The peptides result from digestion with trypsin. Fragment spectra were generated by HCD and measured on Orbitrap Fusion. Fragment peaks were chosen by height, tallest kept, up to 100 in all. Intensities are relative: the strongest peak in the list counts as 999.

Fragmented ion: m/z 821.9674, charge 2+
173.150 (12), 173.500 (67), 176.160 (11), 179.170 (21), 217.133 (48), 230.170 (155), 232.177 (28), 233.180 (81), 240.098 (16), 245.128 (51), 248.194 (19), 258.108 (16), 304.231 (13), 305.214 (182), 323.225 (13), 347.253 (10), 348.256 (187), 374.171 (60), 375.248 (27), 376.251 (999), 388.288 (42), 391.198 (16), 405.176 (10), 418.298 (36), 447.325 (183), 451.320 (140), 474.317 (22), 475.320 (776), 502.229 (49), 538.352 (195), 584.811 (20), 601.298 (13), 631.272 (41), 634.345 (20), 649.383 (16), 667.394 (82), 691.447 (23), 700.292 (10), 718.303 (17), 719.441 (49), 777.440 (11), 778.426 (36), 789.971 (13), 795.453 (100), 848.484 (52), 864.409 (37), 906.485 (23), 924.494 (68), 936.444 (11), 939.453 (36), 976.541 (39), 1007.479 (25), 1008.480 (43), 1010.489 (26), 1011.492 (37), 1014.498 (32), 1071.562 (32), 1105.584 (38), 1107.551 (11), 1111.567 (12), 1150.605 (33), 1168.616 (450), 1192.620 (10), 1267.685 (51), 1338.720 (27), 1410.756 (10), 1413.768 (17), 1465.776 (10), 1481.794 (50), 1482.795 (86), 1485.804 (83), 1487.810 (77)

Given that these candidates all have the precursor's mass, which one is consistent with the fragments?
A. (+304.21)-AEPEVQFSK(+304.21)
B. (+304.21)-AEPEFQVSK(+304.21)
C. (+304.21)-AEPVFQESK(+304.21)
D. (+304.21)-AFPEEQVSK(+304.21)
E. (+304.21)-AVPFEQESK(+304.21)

E
Matches (b and y ions) = 7 for A, 7 for B, 11 for C, 7 for D and 17 for E.

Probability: 0.99
What each peak is: 451.32 y1 | 538.35 y2 | 667.39 y3 | 795.45 y4 | 924.49 y5 | 1071.56 y6 | 1168.62 y7 | 584.81 y7++ | 1267.69 y8 | 634.35 y8++ | 376.25 b1 | 475.32 b2 | 719.44 b4 | 848.48 b5 | 976.54 b6 | 1105.58 b7 | 1192.62 b8 | 649.38 y3-H2O | 777.44 y4-H2O | 778.43 y4-NH3 | 906.49 y5-H2O | 1150.61 y7-H2O | 348.26 a1 | 447.33 a2 | 691.45 a4 | 217.13 internal PF-CO | 240.10 internal EQ-H2O | 245.13 internal PF | 258.11 internal EQ | 374.17 internal PFE | 405.18 internal FEQ | 502.23 internal PFEQ | 631.27 internal PFEQE | 718.30 internal PFEQES | 305.21 cleaved tag